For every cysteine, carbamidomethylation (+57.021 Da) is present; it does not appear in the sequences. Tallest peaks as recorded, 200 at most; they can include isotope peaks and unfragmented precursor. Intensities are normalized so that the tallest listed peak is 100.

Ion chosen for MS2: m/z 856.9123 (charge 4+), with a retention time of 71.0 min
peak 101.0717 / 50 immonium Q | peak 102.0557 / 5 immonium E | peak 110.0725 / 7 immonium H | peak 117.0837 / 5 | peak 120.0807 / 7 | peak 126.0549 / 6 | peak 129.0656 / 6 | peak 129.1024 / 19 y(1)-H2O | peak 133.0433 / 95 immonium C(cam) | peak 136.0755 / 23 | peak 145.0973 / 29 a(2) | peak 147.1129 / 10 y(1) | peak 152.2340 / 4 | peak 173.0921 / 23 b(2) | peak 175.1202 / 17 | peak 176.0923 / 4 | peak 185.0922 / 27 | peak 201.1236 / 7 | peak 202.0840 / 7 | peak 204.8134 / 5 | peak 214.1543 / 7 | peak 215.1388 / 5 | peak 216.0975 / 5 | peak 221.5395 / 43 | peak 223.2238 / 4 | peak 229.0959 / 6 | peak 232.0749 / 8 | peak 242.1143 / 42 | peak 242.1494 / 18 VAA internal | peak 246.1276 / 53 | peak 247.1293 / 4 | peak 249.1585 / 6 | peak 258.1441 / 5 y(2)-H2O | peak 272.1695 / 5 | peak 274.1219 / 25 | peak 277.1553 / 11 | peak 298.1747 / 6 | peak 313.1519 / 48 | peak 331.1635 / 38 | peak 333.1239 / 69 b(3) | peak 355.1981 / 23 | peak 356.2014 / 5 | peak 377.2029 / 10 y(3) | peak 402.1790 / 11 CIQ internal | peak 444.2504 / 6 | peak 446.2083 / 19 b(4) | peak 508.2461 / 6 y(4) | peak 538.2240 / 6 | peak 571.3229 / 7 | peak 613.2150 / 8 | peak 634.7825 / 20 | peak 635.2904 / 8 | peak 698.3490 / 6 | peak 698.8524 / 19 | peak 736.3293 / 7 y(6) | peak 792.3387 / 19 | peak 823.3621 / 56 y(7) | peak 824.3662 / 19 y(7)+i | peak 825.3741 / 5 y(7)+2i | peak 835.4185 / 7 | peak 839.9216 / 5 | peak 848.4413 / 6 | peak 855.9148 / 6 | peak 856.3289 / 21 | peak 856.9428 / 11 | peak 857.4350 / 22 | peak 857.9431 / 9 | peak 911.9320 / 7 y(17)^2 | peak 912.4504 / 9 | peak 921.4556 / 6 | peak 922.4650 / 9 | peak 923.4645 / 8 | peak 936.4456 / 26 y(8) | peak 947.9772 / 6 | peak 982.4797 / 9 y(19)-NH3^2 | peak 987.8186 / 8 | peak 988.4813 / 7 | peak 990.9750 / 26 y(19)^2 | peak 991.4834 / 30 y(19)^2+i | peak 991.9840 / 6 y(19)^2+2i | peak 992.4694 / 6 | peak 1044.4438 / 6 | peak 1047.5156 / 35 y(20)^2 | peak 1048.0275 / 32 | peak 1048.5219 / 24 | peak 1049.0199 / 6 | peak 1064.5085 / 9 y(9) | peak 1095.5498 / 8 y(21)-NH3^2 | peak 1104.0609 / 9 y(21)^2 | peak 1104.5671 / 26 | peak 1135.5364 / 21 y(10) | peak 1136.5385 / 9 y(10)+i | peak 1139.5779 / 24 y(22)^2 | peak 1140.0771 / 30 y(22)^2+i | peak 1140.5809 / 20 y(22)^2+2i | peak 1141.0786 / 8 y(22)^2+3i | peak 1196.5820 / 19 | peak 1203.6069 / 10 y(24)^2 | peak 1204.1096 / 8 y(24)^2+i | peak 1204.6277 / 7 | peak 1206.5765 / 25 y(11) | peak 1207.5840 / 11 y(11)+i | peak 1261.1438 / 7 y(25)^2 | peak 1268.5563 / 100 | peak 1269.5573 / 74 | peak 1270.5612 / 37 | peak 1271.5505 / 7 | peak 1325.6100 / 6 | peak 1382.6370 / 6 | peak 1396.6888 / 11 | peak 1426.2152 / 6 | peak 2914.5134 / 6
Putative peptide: TACIQSENN[Deamidated]GAALLSAHVGHSVAAQISNNMTEK (leaning); else TACIQSEN[Deamidated]NGAALLSAHVGHSVAAQISNNMTEK (doubtful); else TACIQSENNGAALLSAHVGHSVAAQISNNMTEK isolated at M+1 (doubtful); else TACIQ[Deamidated]SENNGAALLSAHVGHSVAAQISNNMTEK (doubtful)
From protein: Rab3 GTPase-activating protein non-catalytic subunit (RAB3GAP2, Q9H2M9)

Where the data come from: The material is from Homo sapiens. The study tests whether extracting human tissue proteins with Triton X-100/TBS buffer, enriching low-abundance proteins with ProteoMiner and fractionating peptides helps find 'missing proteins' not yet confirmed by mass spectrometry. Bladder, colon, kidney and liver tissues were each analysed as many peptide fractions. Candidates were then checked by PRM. Experimental condition: material: kidney tissue; method: LC-MS/MS, Q Exactive HF. The proteins underwent trypsin digestion. Ion dissociation was performed by HCD.